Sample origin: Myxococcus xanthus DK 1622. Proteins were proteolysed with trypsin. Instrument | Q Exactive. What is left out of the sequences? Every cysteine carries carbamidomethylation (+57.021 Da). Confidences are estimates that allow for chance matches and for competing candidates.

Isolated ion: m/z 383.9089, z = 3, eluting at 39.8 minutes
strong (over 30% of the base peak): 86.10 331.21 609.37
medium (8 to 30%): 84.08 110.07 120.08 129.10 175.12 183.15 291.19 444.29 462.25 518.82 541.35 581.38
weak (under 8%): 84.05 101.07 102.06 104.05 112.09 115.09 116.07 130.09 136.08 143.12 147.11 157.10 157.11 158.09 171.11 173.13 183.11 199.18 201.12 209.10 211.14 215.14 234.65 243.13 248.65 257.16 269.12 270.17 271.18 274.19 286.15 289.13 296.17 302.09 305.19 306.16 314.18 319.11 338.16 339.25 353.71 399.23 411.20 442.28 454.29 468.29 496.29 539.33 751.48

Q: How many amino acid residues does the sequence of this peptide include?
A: 10 amino acid residues.

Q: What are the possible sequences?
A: IERPLPLGVR, probability 99%

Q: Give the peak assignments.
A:
84.05,imm(E-H2O)
86.10,imm(L/I)
102.06,imm(E)
112.09,imm(R-NH3)
129.10,int. GV-CO
143.12,int. LG-CO
157.10,int. GV
157.11,y1-H2O
158.09,y1-NH3
171.11,int. LG
175.12,y1
183.15,int. PL-CO
211.14,int. PL
215.14,a2
243.13,b2
248.65,b4++
257.16,y2-NH3
271.18,y5++
274.19,y2
286.15,int. ER
305.19,b5++
314.18,y3-NH3
331.21,y3
353.71,b6++
399.23,b3
444.29,y4
454.29,y8++
468.29,a4
496.29,b4
518.82,y9++
541.35,y5
581.38,a5
609.37,b5
751.48,y7